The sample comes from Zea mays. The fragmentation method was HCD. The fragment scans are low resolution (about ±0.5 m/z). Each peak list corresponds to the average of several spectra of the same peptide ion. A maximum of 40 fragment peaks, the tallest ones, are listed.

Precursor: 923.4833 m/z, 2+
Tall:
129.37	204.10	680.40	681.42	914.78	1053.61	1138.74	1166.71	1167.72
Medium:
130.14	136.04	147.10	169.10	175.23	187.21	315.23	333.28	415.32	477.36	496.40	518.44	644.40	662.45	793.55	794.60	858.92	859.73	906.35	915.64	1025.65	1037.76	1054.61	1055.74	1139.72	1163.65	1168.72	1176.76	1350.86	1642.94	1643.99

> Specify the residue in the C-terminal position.
Lysine, K.

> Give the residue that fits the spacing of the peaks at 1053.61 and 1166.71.
Gap: 113.10 | Match: leucine or isoleucine (L/I) | Residue mass: 113.08

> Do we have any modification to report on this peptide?
No modification to report.

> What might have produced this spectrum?
1. EERPEVLSLLPSYEGK, probability 0.99

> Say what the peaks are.
147.10 -> y1+; 204.10 -> y2+; 333.28 -> y3+; 496.40 -> y4+; 680.40 -> y6+; 793.55 -> y7+; 794.60 -> y14++; 858.92 -> y15++; 415.32 -> b3+; 1053.61 -> b9+; 1166.71 -> b10+; 1350.86 -> b12+; 1642.94 -> b14+; 187.21 -> y2-NH3+; 315.23 -> y3-H2O+; 662.45 -> y6-H2O+; 1025.65 -> a9+; 1138.74 -> a10+; 914.78 -> parent-H2O++; 136.04 -> immonium Y; 681.42 -> y6+ isotope; 1054.61 -> b9+ isotope; 1167.72 -> b10+ isotope; 1643.99 -> b14+ isotope

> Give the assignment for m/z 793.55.
The m/z 793.55 peak is y7+, meaning the last 7 residues (LPSYEGK), charge 1+.

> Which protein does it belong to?
Phosphoethanolamine N-methyltransferase 1 (PEAMT1, A0A1D6NER6), residues 51 to 66.

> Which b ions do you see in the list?
b3, b9, b10, b12 and b14.